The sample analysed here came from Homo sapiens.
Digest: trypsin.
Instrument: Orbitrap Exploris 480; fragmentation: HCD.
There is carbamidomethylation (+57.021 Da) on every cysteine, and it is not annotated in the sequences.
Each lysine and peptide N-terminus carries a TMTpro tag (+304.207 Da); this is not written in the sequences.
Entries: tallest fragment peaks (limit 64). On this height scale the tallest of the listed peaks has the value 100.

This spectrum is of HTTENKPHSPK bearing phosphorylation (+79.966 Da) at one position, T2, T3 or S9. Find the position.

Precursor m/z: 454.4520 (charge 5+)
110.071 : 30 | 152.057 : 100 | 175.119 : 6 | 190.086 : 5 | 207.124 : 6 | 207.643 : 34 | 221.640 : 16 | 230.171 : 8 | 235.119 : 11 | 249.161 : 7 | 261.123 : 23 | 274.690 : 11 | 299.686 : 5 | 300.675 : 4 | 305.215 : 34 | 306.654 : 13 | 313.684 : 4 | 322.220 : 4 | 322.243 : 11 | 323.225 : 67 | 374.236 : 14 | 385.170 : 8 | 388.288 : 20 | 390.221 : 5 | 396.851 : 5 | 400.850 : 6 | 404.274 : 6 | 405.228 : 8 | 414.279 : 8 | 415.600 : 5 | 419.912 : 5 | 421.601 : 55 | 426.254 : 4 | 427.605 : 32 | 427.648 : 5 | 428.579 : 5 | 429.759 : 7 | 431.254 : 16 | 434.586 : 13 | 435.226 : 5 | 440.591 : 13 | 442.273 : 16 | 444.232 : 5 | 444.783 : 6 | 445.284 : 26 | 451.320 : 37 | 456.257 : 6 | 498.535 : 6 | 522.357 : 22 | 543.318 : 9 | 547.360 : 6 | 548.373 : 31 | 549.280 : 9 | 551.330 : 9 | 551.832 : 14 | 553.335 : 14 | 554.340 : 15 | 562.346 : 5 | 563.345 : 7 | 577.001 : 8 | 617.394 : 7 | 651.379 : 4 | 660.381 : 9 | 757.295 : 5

The signal assigned to b6 3+ at 440.591, b5 2+ at 444.232 and b6 2+ at 660.381 is compatible with S9 and not with T3. Localization to S9 is in line with b6 3+ at 440.591, b2 at 543.318 and b6 2+ at 660.381; localization to T2 is not. The location is S9: HTTENKPHS(+79.97)PK.

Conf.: good
Annotation: y1 = 451.32, y2 = 548.37, y2 2+ = 274.69, b1 = 442.27, b1 2+ = 221.64, b2 = 543.32, b5 2+ = 444.23, b6 2+ = 660.38, b6 3+ = 440.59, y3-H3PO4 = 617.39, y5-H3PO4 2+ = 426.25, b3-H2O 2+ = 313.68, b5-H2O 2+ = 435.23, b6-H2O 2+ = 651.38, a1 = 414.28, imm(H) = 110.07, whole tag = 305.22